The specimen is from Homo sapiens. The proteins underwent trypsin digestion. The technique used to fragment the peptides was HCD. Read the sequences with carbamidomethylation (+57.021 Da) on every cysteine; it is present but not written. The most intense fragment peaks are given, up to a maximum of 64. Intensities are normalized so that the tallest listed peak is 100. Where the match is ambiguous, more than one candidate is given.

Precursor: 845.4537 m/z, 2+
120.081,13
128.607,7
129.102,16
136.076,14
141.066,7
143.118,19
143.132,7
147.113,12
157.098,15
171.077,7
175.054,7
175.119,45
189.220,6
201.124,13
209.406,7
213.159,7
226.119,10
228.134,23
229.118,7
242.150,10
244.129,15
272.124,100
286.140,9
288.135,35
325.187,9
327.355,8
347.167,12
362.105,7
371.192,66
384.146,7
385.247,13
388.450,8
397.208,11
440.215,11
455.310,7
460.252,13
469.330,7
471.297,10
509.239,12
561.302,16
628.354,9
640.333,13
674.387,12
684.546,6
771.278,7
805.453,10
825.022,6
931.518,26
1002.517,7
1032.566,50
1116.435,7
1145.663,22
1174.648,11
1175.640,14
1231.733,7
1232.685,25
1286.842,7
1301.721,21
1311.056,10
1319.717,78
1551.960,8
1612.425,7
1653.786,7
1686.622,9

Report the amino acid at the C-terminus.
Arginine [R].

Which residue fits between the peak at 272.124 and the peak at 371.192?
A residue mass of 99.068, that of valine (V), matches the observed gap of 99.068.

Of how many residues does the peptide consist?
It has 16 residues.

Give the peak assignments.
- y1 +R, 175.119
- y3 +GD, 347.167
- y4 +I, 460.252
- y5 +T, 561.302
- y6 +L, 674.387
- y9 +SGL, 931.518
- y10 +T, 1032.566
- y11 +L, 1145.663
- y12 +S, 1232.685
- y13 +S, 1319.717
- b2 +(carb)-DL, 272.124
- b3 +V, 371.192
- b4-H2O, 440.215
- b6-H2O, 640.333
- a2, 244.129
- int. SL, 201.124
- int. LV, 213.159
- int. IGD, 286.140
- int. GLLT, 385.247

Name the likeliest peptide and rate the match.
(carb)-DLVSSLTSGLLTIGDR
Reliability: secure, 99%

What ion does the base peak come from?
m/z 272.124 is assigned as b2, that is, the first 2 residues (DL), charge 1+.